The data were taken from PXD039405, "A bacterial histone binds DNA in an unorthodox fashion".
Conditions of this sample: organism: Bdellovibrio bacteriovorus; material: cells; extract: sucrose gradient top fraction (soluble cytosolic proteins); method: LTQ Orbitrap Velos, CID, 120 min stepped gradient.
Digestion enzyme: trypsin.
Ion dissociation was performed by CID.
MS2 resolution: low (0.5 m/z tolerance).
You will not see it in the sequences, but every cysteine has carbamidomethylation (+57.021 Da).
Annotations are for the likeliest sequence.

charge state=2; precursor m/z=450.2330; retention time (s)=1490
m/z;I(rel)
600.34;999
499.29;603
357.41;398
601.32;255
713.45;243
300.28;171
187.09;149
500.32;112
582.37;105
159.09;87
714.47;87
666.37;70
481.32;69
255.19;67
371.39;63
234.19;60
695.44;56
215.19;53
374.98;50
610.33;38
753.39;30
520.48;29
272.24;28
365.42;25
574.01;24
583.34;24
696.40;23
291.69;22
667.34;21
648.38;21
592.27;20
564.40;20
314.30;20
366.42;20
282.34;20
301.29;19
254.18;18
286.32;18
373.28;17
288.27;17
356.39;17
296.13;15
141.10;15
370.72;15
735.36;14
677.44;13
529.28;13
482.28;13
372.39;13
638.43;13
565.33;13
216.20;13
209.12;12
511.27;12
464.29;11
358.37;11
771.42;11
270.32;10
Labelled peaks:
- 234.19: y2
- 371.39: y3
- 499.29: y5
- 600.34: y6
- 713.45: y7
- 357.41: y7++
- 187.09: b2
- 300.28: b3
- 666.37: b7
- 753.39: b8
- 481.32: y5-H2O
- 582.37: y6-H2O
- 695.44: y7-H2O
- 648.38: b7-H2O
- 159.09: a2
- 272.24: a3
- 372.39: y3 13C
- 500.32: y5 13C
- 601.32: y6 13C
- 667.34: b7 13C
- 714.47: y7 13C
Leading candidate: DALTGAHSK
Match confidence: 0.99
Matched intensity: 83%
Precursor neutral mass: 898.451 Da
Residues whose order the peaks leave open: D1-A2, G5-A6